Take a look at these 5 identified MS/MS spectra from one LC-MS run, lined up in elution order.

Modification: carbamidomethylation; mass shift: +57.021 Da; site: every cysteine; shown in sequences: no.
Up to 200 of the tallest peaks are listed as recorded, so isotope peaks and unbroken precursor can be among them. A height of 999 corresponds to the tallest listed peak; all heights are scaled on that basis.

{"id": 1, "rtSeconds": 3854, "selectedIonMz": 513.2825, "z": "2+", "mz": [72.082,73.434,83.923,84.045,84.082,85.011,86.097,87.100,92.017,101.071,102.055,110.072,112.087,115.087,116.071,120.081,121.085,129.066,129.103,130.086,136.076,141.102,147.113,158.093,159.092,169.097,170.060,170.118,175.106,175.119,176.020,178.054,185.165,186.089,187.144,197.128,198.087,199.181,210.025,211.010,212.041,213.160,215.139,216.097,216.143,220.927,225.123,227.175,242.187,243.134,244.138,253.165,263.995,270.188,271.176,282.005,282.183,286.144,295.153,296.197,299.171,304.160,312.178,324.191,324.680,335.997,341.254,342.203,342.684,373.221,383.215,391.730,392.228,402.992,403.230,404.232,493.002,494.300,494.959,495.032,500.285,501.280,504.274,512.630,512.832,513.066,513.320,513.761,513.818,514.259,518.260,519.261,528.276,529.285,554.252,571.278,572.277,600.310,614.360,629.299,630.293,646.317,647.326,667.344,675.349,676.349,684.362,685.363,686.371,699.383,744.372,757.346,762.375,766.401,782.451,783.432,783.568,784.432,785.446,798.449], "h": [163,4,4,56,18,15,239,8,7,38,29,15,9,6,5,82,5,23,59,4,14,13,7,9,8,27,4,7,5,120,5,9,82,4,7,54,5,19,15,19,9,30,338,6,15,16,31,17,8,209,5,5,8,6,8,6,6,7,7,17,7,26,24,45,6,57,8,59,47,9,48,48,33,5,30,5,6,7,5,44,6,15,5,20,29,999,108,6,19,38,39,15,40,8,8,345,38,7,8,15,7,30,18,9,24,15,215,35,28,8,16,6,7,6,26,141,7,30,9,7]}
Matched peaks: 175.12 -> y1+, 312.18 -> y2+, 383.22 -> y3+, 571.28 -> y5+, 286.14 -> y5++, 684.36 -> y6+, 342.68 -> y6++, 783.43 -> y7+, 243.13 -> b2+, 342.20 -> b3+, 158.09 -> y1-NH3+, 295.15 -> y2-NH3+, 554.25 -> y5-NH3+, 766.40 -> y7-NH3+, 225.12 -> b2-H2O+, 324.19 -> b3-H2O+, 494.30 -> b5-H2O+, 102.06 -> a1+, 215.14 -> a2+, 504.27 -> prec-H2O++, 185.17 -> internal IV-CO, 213.16 -> internal IV, 72.08 -> imm V, 84.05 -> imm E-H2O, 86.10 -> imm L/I, 110.07 -> imm H, 112.09 -> imm R-NH3, 87.10 -> imm L/I isotope, 216.14 -> a2+ isotope, 244.14 -> b2+ isotope, 572.28 -> y5+ isotope, 685.36 -> y6+ isotope, 686.37 -> y6+ 2nd isotope, 784.43 -> y7+ isotope
Leading candidate: EIVIGMAHR
How sure: 0.99
Alternative assignments: none
Modifications: none
Elemental formula: C44H76N14O12S
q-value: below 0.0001
Protein: 2-oxoglutarate dehydrogenase E1 component (sucA, Q9I3D3)
Protein positions: 259-267

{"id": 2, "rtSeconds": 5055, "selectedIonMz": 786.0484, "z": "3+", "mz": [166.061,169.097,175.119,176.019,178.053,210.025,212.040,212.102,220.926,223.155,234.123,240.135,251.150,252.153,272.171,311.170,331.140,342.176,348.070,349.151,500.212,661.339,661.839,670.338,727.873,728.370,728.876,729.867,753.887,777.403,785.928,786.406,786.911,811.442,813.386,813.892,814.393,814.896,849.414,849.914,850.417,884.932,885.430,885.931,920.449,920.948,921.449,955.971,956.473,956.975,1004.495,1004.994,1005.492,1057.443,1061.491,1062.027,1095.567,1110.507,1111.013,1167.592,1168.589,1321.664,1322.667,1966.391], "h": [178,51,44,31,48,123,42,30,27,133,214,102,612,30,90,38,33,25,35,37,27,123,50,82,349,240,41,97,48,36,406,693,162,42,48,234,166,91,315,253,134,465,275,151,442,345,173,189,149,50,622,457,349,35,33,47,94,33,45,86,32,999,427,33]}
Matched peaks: 175.12 -> y1+, 811.44 -> y9+, 1167.59 -> y13+, 727.87 -> y15++, 813.89 -> y17++, 849.41 -> y18++, 884.93 -> y19++, 920.45 -> y20++, 955.97 -> y21++, 1004.50 -> y22++, 349.15 -> b3+, 342.18 -> y3-NH3+, 331.14 -> b3-H2O+, 500.21 -> b5-NH3+, 169.10 -> internal PA, 212.10 -> internal NP, 240.14 -> internal PAA, 311.17 -> internal PAAA, 728.37 -> y15++ isotope, 728.88 -> y15++ 2nd isotope, 814.39 -> y17++ isotope, 814.90 -> y17++ 2nd isotope, 849.91 -> y18++ isotope, 850.42 -> y18++ 2nd isotope, 885.43 -> y19++ isotope, 885.93 -> y19++ 2nd isotope, 920.95 -> y20++ isotope, 921.45 -> y20++ 2nd isotope, 956.47 -> y21++ isotope, 956.98 -> y21++ 2nd isotope, 1004.99 -> y22++ isotope, 1005.49 -> y22++ 2nd isotope, 1168.59 -> y13+ isotope
Leading candidate: FSNPAAAAGDMRPGMAPAAAAAPSR
How sure: 0.90
Alternative assignments: none
Modifications: none
Elemental formula: C99H158N32O31S2
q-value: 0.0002
Protein: DUF2076 domain-containing protein (PA3952, Q9HX64)
Protein positions: 68-92

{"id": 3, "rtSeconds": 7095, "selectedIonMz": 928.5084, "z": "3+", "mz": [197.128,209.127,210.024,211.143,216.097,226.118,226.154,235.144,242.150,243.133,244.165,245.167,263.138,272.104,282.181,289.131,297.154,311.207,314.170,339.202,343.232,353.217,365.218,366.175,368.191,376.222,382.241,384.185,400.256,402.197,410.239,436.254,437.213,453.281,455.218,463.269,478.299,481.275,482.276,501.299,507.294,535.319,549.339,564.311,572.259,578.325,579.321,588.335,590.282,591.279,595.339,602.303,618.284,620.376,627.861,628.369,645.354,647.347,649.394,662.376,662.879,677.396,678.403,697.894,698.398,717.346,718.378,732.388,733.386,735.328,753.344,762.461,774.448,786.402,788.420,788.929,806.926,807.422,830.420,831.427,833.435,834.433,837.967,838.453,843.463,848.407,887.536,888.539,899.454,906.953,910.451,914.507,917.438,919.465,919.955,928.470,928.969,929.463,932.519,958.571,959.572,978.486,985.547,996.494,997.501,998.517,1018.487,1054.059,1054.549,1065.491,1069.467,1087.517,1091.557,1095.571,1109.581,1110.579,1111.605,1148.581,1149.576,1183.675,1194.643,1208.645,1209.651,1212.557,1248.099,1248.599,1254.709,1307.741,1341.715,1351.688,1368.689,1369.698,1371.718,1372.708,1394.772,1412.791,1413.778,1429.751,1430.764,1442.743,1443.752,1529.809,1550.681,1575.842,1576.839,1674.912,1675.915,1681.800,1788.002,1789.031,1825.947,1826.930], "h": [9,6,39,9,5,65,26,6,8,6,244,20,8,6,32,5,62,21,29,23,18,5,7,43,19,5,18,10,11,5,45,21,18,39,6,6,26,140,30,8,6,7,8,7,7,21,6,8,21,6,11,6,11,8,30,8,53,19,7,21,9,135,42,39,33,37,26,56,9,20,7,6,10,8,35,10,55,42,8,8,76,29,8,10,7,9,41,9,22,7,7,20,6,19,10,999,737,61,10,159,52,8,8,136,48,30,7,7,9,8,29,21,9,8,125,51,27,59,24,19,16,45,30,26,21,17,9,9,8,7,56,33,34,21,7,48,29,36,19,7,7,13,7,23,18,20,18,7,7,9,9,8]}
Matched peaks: 244.17 -> y2+, 343.23 -> y3+, 400.26 -> y4+, 501.30 -> y5+, 588.34 -> y6+, 645.35 -> y7+, 732.39 -> y8+, 833.44 -> y9+, 996.49 -> y10+, 1109.58 -> y11+, 1208.65 -> y12+, 1371.72 -> y13+, 1442.74 -> y14+, 1825.95 -> y18+, 1054.06 -> y21++, 226.12 -> b3+, 339.20 -> b4+, 410.24 -> b5+, 481.28 -> b6+, 578.33 -> b7+, 677.40 -> b8+, 774.45 -> b9+, 887.54 -> b10+, 958.57 -> b11+, 1183.68 -> b13+, 1254.71 -> b14+, 1412.79 -> b16+, 1575.84 -> b17+, 1674.91 -> b18+, 1788.00 -> b19+, 226.15 -> y2-H2O+, 382.24 -> y4-H2O+, 242.15 -> y5-H2O++, 314.17 -> y7-H2O++, 978.49 -> y10-H2O+, 1091.56 -> y11-H2O+, 463.27 -> b6-H2O+, 1394.77 -> b16-H2O+, 311.21 -> a4+, 453.28 -> a6+, 197.13 -> internal PV, 211.14 -> internal PL, 235.14 -> internal YV-CO, 263.14 -> internal YV, 282.18 -> internal PAL, 297.15 -> internal APQ, 353.22 -> internal PALA, 365.22 -> internal APVP, 368.19 -> internal APQA, 376.22 -> internal YVI, 384.19 -> internal PQAS, 478.30 -> internal PVPLA, 507.29 -> internal PLAPQ, 618.28 -> internal PQASAY, 245.17 -> y2+ isotope, 482.28 -> b6+ isotope, 678.40 -> b8+ isotope, 733.39 -> y8+ isotope, 834.43 -> y9+ isotope, 888.54 -> b10+ isotope, 959.57 -> b11+ isotope, 997.50 -> y10+ isotope, 1110.58 -> y11+ isotope, 1209.65 -> y12+ isotope, 1443.75 -> y14+ isotope, 1576.84 -> b17+ isotope, 1675.92 -> b18+ isotope
Leading candidate: GPALAAPVPLAPQASAYVIYTSGSTGVPK
How sure: 0.95
Alternative assignments: none
Modifications: none
Elemental formula: C128H203N31O38
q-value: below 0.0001
Protein: Pyochelin synthetase PchE (pchE, G3XCV2)
Protein positions: 677-705

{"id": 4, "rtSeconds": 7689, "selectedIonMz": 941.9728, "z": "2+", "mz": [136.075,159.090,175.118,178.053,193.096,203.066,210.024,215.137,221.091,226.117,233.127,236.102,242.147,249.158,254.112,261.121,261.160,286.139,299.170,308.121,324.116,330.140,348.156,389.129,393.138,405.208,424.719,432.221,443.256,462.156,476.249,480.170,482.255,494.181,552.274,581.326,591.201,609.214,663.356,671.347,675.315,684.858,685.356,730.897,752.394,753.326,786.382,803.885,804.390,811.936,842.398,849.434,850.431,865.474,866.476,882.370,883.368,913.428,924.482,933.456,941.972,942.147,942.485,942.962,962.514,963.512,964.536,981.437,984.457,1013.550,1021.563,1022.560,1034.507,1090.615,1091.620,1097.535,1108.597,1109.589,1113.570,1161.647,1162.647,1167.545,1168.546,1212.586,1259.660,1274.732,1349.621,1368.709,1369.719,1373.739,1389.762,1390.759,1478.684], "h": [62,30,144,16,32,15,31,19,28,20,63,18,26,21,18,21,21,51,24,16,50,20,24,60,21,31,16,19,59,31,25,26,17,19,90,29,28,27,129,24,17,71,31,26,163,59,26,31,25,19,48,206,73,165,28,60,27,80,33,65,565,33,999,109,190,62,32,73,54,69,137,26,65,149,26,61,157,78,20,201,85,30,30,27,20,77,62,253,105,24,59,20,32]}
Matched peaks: 175.12 -> y1+, 663.36 -> y6+, 849.43 -> y7+, 962.51 -> y8+, 1090.62 -> y9+, 1161.65 -> y10+, 581.33 -> y10++, 1274.73 -> y11+, 1389.76 -> y12+, 730.90 -> y13++, 221.09 -> b2+, 308.12 -> b3+, 494.18 -> b5+, 609.21 -> b6+, 1034.51 -> b10+, 591.20 -> b6-H2O+, 193.10 -> a2+, 933.46 -> prec-NH3++, 941.97 -> prec++, 389.13 -> internal SDAD, 432.22 -> internal GNFL, 136.08 -> imm Y, 159.09 -> imm W, 850.43 -> y7+ isotope, 963.51 -> y8+ isotope, 1091.62 -> y9+ isotope, 1162.65 -> y10+ isotope, 1390.76 -> y12+ isotope
Leading candidate: GYSDADIAKLWGGNFLR
How sure: 0.99
Alternative assignments: none
Modifications: none
Elemental formula: C86H127N23O25
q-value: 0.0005
Protein: Probable dipeptidase (PA2393, Q9I187)
Protein positions: 417-433

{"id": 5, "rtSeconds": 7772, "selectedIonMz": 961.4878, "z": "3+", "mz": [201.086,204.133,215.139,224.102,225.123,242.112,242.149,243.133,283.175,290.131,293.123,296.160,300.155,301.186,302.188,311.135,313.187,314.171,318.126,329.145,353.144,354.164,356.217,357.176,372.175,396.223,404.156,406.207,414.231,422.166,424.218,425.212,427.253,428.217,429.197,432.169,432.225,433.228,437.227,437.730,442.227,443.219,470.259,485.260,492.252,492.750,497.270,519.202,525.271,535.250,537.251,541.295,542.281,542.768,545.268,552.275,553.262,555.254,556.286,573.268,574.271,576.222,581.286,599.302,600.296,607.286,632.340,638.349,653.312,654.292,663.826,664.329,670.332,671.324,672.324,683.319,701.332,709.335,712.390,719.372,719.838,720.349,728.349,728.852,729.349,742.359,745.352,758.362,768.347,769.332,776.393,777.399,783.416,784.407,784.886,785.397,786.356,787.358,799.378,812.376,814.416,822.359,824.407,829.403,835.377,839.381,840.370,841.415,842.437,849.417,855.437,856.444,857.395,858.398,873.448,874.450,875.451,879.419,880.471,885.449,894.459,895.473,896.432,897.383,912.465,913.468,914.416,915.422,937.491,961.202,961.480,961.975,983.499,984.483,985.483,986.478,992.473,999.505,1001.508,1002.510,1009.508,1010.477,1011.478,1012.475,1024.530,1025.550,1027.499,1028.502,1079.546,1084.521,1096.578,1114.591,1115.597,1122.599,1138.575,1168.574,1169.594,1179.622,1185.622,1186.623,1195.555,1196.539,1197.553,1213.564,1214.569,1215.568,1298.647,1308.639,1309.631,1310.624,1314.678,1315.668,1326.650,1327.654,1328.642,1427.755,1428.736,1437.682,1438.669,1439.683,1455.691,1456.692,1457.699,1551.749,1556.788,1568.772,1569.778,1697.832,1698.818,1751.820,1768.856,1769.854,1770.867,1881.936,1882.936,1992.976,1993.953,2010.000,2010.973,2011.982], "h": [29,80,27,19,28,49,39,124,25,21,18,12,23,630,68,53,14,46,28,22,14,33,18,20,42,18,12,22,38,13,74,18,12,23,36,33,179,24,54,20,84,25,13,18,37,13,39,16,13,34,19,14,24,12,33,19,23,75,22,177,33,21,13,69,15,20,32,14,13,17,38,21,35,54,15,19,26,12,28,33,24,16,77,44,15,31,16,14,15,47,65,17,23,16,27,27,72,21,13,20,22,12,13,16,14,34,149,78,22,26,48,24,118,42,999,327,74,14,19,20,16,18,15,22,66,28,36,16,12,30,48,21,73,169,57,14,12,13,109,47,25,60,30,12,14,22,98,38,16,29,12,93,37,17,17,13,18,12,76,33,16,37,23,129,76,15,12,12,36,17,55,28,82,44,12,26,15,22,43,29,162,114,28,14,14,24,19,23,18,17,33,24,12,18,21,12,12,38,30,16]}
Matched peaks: 204.13 -> y2+, 301.19 -> y3+, 432.23 -> y4+, 632.34 -> y6+, 719.37 -> y7+, 776.39 -> y8+, 873.45 -> y9+, 437.23 -> y9++, 1001.51 -> y10+, 1114.59 -> y11+, 1185.62 -> y12+, 1314.68 -> y13+, 1427.76 -> y14+, 1556.79 -> y15+, 318.13 -> b2+, 432.17 -> b3+, 519.20 -> b4+, 576.22 -> b5+, 786.36 -> b7+, 857.40 -> b8+, 914.42 -> b9+, 1027.50 -> b10+, 1084.52 -> b11+, 1213.56 -> b12+, 1326.65 -> b13+, 1455.69 -> b14+, 1568.77 -> b15+, 1697.83 -> b16+, 1768.86 -> b17+, 1881.94 -> b18+, 2010.00 -> b19+, 283.18 -> y3-H2O+, 855.44 -> y9-H2O+, 428.22 -> y9-H2O++, 983.50 -> y10-H2O+, 984.48 -> y10-NH3+, 492.25 -> y10-H2O++, 1096.58 -> y11-H2O+, 768.35 -> b7-H2O+, 769.33 -> b7-NH3+, 839.38 -> b8-H2O+, 840.37 -> b8-NH3+, 897.38 -> b9-NH3+, 1010.48 -> b10-NH3+, 1195.56 -> b12-H2O+, 1196.54 -> b12-NH3+, 1308.64 -> b13-H2O+, 1309.63 -> b13-NH3+, 1437.68 -> b14-H2O+, 1438.67 -> b14-NH3+, 1551.75 -> b15-NH3+, 1751.82 -> b17-NH3+, 1992.98 -> b19-NH3+, 290.13 -> a2+, 758.36 -> a7+, 829.40 -> a8+, 999.51 -> a10+, 1298.65 -> a13+, 961.48 -> prec+++, 201.09 -> internal EA, 215.14 -> internal EI-CO, 224.10 -> internal SGP-H2O, 225.12 -> internal EI-H2O, 242.11 -> internal SGP, 242.15 -> internal LQ, 243.13 -> internal EI, 296.16 -> internal LEA-H2O, 300.16 -> internal LGE, 313.19 -> internal ALQ, 314.17 -> internal LEA, 329.15 -> internal PGSS, 354.16 -> internal EIE-H2O, 356.22 -> internal IEL, 357.18 -> internal GLGE, 372.18 -> internal EIE, 396.22 -> internal LQPG, 427.25 -> internal LEAL, 429.20 -> internal GEIE, 442.23 -> internal EALQ, 485.26 -> internal EIEL, 573.27 -> internal PGSSIM, 302.19 -> y3+ isotope, 433.23 -> y4+ isotope, 437.73 -> y9++ isotope, 492.75 -> y10-H2O++ isotope, 574.27 -> internal PGSSIM isotope, 777.40 -> y8+ isotope, 787.36 -> b7+ isotope, 856.44 -> y9-H2O+ isotope, 858.40 -> b8+ isotope, 874.45 -> y9+ isotope, 875.45 -> y9+ 2nd isotope, 915.42 -> b9+ isotope, 985.48 -> y10-NH3+ isotope, 986.48 -> y10-NH3+ 2nd isotope, 1002.51 -> y10+ isotope, 1011.48 -> b10-NH3+ isotope, 1012.48 -> b10-NH3+ 2nd isotope, 1028.50 -> b10+ isotope, 1115.60 -> y11+ isotope, 1186.62 -> y12+ isotope, 1197.55 -> b12-NH3+ isotope, 1214.57 -> b12+ isotope, 1215.57 -> b12+ 2nd isotope, 1310.62 -> b13-NH3+ isotope, 1327.65 -> b13+ isotope, 1439.68 -> b14-NH3+ isotope, 1456.69 -> b14+ isotope, 1457.70 -> b14+ 2nd isotope, 1569.78 -> b15+ isotope, 1769.85 -> b17+ isotope, 1770.87 -> b17+ 2nd isotope, 1882.94 -> b18+ isotope
Leading candidate: WMNSGPLAGLGEIELEALQPGSSIMPGK
How sure: 0.99
Alternative assignments: none
Modifications: none
Elemental formula: C127H204N32O40S2
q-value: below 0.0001
Protein: Fumarate hydratase class II 2 (fumC2, Q51404)
Protein positions: 291-318

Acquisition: The sample was sourced from Pseudomonas aeruginosa PAO1. Cells lysed by sonication; protein precipitated with ammonium acetate in methanol, reduced, alkylated and digested with trypsin; nanoLC-MS/MS on an EASY-nLC 1000 with a Q Exactive Plus, label-free shotgun proteomics. Experimental condition: strain: PAO1; material: cell lysate; medium: iron-starvation medium. Digestion protease: trypsin.